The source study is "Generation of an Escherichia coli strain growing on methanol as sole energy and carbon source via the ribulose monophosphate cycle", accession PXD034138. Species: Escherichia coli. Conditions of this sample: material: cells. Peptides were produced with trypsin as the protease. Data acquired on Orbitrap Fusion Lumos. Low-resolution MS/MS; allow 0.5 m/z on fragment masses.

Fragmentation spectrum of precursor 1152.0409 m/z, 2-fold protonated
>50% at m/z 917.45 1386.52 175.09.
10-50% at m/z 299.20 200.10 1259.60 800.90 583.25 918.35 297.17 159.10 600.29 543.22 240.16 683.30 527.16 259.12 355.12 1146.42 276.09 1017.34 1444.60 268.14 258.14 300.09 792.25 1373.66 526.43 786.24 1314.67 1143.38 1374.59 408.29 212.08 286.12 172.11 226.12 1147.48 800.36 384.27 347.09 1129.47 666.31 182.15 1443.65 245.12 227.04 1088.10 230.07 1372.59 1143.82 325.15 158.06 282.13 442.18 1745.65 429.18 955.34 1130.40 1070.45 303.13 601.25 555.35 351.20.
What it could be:
- EQSDEDRALLNDMWGPGLTR - 99%
Mods: none
Precursor mass error: +1.1 ppm
Matched intensity: 49%
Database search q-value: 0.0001
Protein's organism: Escherichia coli
Ion assignments: y8 917.45, b12 1386.52, y1 175.09, y11 1259.60, y14(2+) 800.90, y6-NH3 583.25, y8 iso1 918.35, Imm-W 159.10, y6 600.29, y5 543.22, b2-H2O 240.16, y2-NH3 259.12, y10 1146.42, y2 276.09, b2 or y2-H2O 258.14, y7 786.24, y10 iso1 1147.48, y10-NH3 or a10 1129.47, y13 1443.65, a2 230.07, y12 1372.59, y1-NH3 158.06, b4-H2O 442.18, y4-NH3 429.18, y6 iso1 601.25